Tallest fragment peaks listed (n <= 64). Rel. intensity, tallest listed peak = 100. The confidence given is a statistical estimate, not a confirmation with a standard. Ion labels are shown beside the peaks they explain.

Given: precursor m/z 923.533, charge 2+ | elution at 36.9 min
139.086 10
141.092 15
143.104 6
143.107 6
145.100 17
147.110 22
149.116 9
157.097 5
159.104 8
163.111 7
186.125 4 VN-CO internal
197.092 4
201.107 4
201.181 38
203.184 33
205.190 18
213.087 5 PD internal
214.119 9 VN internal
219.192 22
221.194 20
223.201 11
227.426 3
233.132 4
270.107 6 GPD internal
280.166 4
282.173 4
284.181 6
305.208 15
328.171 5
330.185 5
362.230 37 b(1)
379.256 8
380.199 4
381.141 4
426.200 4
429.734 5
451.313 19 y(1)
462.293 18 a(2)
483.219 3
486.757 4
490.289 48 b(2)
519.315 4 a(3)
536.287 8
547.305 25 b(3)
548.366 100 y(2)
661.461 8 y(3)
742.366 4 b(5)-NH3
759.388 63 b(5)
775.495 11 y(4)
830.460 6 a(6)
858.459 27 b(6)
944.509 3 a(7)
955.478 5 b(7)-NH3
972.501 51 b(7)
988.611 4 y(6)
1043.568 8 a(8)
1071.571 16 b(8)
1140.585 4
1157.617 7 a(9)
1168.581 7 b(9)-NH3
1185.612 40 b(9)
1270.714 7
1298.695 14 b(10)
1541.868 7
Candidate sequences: {"[+304.2054]-GQGPDVNVNLPK[+304.2054]": "very high"}
Mods: an iTRAQ 8-plex tag on the N-terminus and an iTRAQ 8-plex tag on K12 | Elemental formula: C67[13C]14H136N22[15N]2O24 | Cleavages seen: 10 of 11 | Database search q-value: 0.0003 | Observed mass: 1845.051 Da | Residues the ladder does not order: P4-D5

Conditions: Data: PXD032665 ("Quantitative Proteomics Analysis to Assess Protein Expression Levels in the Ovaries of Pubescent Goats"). The sample originates from Capra hircus. Conditions of this sample: strain: Anhui white goat; material: ovary; itraq mix: prepubertal and pubertal ovaries. For digestion, trypsin was used. Note that the instrument was Q Exactive HF.